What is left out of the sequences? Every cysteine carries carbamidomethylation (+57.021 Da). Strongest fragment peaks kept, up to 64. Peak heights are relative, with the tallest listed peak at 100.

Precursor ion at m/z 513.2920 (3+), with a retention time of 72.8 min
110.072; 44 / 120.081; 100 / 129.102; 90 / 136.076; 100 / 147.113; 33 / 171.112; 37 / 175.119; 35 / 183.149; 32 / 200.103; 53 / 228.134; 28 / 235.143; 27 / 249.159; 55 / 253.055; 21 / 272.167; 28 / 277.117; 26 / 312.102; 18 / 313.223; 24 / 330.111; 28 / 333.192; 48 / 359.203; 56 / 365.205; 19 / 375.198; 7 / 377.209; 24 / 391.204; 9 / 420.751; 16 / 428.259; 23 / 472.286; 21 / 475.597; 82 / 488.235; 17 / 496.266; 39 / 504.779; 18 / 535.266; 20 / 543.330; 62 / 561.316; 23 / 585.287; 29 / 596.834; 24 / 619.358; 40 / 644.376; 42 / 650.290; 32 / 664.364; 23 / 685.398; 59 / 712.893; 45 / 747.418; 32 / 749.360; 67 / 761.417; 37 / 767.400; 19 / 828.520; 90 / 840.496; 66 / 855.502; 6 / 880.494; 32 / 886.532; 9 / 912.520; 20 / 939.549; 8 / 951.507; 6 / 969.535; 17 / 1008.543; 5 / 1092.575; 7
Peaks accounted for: 147.113 y(1) +K; 333.192 y(2) +W; 543.330 y(4) +PI; 272.167 y(4) 2+; 644.376 y(5) +T; 840.496 y(7) +PV; 420.751 y(7) 2+; 969.535 y(8) +E; 664.364 y(11) 2+ +TEK; 712.893 y(12) 2+ +P; 475.597 y(12) 3+; 1092.575 b(10); 129.102 y(1)-H2O; 183.149 a(2); 488.235 int TEKE; 585.287 int PTEKE
Top hit: IPTEKEPVTPIWK (confidence 0.99)
Mods: none; Calculated monoisotopic mass: 1536.8552 Da; Matched intensity: 32%; Precursor neutral mass: 1536.854 Da; Order taken from the database: T3-K5, P7-V8

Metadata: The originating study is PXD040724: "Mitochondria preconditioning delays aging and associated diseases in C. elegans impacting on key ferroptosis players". Taxon: Caenorhabditis elegans. Conditions of this sample: material: whole worms; extract: tryptic digest of worm lysate. Proteins were subjected to digestion with trypsin. Source instrument: Q Exactive.